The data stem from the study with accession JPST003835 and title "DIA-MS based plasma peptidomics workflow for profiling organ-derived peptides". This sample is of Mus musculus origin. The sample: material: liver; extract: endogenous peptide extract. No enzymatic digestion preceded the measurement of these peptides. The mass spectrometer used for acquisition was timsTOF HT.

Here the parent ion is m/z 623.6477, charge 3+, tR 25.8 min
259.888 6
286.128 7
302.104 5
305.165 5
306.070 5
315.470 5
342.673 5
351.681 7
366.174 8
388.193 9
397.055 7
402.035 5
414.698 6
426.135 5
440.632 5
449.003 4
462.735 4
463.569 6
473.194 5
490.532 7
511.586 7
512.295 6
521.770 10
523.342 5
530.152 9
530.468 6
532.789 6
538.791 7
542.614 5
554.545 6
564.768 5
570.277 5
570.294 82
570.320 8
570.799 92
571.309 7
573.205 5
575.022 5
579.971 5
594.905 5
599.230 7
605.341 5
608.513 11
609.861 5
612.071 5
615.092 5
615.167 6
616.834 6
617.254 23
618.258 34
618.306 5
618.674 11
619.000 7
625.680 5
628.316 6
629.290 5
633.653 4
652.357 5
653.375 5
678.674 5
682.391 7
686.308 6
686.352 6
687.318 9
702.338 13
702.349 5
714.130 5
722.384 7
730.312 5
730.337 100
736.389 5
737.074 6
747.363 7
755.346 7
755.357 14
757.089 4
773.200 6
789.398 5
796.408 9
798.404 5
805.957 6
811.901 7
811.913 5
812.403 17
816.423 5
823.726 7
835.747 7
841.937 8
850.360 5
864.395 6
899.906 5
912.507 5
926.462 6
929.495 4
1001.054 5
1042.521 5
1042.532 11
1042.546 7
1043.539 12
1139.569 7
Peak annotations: 653.38 y5 | 1042.53 y8 | 521.77 y8^2+ | 570.29 y9^2+ | 617.25 b5 | 730.34 b6 | 755.36 b12^2+ | 811.90 b13^2+ | 702.34 a6 | 796.41 internal PEYRHL | 570.80 y9^2+ M+1 | 1043.54 y8 M+1
Best candidate: ERDDTIPPEYRHLLD
Confidence: confident
PTMs: none; Molecular formula: C81H125N23O28; Monoisotopic mass: 1867.9064 Da; Error: +7.9 ppm; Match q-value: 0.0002; Observed mass: 1867.921 Da; Residues whose order the peaks leave open: E1-T5, P8-Y10, R11-H12, L14-D15